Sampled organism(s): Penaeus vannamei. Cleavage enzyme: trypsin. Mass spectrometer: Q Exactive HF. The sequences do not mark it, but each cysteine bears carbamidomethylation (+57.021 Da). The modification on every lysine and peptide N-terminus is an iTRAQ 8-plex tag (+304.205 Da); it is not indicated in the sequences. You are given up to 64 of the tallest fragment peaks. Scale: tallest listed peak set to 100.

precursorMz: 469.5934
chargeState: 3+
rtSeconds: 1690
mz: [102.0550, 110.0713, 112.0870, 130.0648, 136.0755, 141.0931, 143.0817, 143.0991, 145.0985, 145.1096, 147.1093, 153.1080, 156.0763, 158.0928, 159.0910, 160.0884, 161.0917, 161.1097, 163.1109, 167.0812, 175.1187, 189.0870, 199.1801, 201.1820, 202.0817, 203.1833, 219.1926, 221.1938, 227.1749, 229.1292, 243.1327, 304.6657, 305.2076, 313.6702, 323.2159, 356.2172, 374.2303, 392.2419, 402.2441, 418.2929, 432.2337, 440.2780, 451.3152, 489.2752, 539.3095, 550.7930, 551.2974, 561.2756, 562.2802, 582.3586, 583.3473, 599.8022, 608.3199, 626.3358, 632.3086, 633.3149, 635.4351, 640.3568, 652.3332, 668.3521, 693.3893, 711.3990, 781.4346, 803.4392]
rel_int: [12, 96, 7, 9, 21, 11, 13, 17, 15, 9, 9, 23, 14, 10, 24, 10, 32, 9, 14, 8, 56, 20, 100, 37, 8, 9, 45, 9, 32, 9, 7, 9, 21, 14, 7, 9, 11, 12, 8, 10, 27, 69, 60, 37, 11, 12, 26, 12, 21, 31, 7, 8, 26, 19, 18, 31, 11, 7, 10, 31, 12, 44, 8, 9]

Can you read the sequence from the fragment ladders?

With m/z 469.5934 and charge 3+, the precursor has a neutral mass of 1405.758 Da.

In the y series, reading runs from the C-terminus and begins at water plus a proton (19.018):
y1 175.1187: +156.1009 = R
y3 402.2441: +227.1254 = a gap that fits A + R, or L/I + N, or Q + V (order open)
y4 489.2752: +87.0311 = S
y5 626.3358: +137.0606 = H
What remains between the final y ion and the whole peptide (MH+)? 780.43 = a gap, left open

Starting from a proton (1.007), the b series reads from the N-terminus:
b1 392.2419: +391.2346 = S with the terminal +304.21
b2 539.3095: +147.0676 = F
b3 668.3521: +129.0426 = E
b4 781.4346: +113.0825 = L/I

Sequence with mass gaps: SFELHS[227.1254 Da]R. Each L may be isoleucine.

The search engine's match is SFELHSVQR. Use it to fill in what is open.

The gap of 227.1254 is VQ, calculated 227.127.
Calculated mass 1405.762 Da; observed 1405.758 Da.

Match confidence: 99%
Matched peaks: 102.06 is immonium E | 110.07 is immonium H | 112.09 is immonium R-NH3 | 158.09 is y1-NH3 | 175.12 is y1 | 304.67 is y5-H2O^2 | 313.67 is y5^2 | 392.24 is b1 | 402.24 is y3 | 489.28 is y4 | 539.31 is b2 | 608.32 is y5-H2O | 626.34 is y5 | 640.36 is a3 | 668.35 is b3 | 781.43 is b4